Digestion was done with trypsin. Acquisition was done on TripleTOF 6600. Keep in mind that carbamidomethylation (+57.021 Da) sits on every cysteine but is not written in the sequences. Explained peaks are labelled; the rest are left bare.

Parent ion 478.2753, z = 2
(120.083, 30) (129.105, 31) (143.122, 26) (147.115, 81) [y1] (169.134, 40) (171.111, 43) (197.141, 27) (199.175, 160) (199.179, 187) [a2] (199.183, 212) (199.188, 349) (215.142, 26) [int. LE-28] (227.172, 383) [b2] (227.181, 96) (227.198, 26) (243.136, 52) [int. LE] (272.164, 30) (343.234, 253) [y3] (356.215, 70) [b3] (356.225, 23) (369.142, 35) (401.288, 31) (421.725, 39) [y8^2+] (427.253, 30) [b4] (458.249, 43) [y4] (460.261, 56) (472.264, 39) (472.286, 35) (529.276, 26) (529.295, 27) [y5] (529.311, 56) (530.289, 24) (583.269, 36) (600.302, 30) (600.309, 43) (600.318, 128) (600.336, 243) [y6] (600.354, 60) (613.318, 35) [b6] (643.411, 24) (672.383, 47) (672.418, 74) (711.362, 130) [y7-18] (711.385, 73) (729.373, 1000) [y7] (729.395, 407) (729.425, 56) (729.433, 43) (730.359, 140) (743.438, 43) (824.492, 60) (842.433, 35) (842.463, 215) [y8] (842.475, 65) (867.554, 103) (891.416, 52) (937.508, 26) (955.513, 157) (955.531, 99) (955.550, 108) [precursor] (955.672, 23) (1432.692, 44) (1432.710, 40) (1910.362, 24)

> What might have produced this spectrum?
{"LLEAADPVK": 0.99}

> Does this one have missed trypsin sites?
None present.

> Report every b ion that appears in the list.
b2, b3, b4 and b6.